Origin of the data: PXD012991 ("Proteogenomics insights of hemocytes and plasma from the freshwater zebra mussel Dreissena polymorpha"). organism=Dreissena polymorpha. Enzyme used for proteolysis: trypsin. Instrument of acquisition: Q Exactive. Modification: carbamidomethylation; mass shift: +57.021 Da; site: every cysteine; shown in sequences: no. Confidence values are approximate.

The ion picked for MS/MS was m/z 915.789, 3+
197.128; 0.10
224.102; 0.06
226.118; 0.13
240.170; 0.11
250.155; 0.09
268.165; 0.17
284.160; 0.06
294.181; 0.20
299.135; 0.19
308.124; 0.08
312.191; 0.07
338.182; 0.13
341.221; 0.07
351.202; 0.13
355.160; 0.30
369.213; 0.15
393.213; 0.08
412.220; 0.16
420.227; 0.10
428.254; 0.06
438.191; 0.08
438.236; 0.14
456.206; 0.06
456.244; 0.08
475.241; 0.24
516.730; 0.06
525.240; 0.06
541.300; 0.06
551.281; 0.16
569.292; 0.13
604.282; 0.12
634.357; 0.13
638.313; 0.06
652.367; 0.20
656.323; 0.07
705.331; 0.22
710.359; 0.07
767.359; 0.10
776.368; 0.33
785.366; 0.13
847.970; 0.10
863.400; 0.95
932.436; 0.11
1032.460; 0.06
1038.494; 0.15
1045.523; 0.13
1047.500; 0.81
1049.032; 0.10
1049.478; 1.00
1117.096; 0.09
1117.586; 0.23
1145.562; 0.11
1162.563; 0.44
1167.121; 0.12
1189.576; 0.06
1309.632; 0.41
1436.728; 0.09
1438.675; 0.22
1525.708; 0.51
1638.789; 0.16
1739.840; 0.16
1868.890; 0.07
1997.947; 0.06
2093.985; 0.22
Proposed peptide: none found
Neutral mass: 2744.345 Da